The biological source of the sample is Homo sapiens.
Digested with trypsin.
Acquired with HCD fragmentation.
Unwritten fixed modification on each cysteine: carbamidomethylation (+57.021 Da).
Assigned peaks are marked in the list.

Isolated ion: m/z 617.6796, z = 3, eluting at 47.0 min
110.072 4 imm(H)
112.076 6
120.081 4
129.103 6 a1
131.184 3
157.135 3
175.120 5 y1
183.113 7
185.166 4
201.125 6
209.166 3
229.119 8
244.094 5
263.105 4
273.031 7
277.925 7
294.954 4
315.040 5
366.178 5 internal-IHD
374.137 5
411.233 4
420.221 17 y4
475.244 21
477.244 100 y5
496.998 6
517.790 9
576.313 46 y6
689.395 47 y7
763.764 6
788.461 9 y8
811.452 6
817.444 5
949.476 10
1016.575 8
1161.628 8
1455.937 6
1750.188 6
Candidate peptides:
  (carb)-LDKAQIHDVVLVGGSTR [90%]
Modifications: carbamylation on the N-terminus
Elemental formula: C79H135N25O26
Bond coverage: 6 of 16
Protein match: Heat shock 70 kDa protein 6 (HSPA6, P17066)
Position in protein: 328-344
Order taken from the database: L1-V9, G14-T16